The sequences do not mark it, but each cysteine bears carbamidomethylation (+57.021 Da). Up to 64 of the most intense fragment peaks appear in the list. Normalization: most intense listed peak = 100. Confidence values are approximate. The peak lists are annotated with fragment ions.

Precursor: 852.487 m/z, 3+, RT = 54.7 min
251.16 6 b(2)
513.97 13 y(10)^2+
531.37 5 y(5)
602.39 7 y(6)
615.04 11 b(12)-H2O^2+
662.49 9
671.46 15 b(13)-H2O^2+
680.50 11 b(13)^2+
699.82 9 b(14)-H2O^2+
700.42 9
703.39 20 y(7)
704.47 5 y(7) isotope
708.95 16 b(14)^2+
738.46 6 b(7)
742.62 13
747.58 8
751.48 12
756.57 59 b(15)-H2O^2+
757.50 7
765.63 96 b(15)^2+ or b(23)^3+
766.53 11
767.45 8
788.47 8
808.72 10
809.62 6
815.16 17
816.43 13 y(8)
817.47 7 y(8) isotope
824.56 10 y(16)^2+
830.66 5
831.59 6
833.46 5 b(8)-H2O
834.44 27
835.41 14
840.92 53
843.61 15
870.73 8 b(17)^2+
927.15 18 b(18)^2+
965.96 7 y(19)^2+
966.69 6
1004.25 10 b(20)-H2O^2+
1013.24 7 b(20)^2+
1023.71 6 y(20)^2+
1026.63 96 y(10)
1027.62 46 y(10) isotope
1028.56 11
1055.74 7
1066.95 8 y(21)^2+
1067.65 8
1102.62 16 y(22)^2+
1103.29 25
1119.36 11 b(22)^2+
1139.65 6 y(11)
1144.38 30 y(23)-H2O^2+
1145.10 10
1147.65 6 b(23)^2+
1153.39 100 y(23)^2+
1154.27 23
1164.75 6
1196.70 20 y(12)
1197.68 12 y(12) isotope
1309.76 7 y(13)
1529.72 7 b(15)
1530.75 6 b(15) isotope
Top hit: LHTASDLLGNHSLGLPLITALVGSR
Conf.: 0.90
Modified residues: none; Chemical formula: C113H191N33O34; Calculated monoisotopic mass: 2554.4231 Da; Matched intensity: 69%; Bond coverage: 17 of 24; Order taken from the database: L1-H2, L8-G9, N10-S12, P16-L17, L21-V22, S24-R25

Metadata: Sample conditions: run type: standard; material: synthetic tryptic peptide pool. Peptides were fragmented with CID and the spectra were recorded on Orbitrap Fusion ETD. MS2 resolution: low (0.5 m/z tolerance). The peptides are synthetic standards.